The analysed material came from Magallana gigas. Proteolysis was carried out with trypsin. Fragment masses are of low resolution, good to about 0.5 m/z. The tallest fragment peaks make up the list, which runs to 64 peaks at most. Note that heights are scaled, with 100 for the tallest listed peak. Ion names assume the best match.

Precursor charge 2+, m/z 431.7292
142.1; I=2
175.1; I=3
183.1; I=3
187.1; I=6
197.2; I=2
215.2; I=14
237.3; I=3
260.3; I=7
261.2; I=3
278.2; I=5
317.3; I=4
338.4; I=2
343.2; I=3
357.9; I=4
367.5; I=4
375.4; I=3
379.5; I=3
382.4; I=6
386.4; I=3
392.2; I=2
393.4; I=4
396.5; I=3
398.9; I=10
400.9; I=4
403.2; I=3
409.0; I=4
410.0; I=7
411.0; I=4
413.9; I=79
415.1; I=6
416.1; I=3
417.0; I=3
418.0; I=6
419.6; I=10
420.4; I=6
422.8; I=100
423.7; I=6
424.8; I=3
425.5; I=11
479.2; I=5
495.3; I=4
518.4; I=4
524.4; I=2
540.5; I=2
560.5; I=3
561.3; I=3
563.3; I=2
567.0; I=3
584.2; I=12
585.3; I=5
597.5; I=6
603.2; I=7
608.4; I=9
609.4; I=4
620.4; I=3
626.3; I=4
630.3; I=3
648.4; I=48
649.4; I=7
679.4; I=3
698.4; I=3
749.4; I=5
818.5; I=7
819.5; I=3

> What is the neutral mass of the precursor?
861.444 Da = 2 × (m/z − 1.00728).

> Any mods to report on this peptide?
No, there is none to report.

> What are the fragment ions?
260.3 y_2 +LK | 648.4 y_6 | 749.4 y_7 +T | 215.2 b_2 +LT | 603.2 b_6 | 630.3 y_6-H2O | 197.2 b_2-H2O | 698.4 b_7-H2O | 187.1 a_2 | 422.8 parent-H2O 2+ | 649.4 y_6 iso1

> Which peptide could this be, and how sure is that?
{"LTSADDLK": 0.98}

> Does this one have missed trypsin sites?
No site was missed.

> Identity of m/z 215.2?
You are looking at b_2 at m/z 215.2, which corresponds to the first 2 residues (LT), charge 1+.

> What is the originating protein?
VWFA domain-containing protein (A0A8W8J3A4), residues 340 to 347 (other genes whose proteins hold it: 1).

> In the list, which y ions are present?
y2, y6 and y7.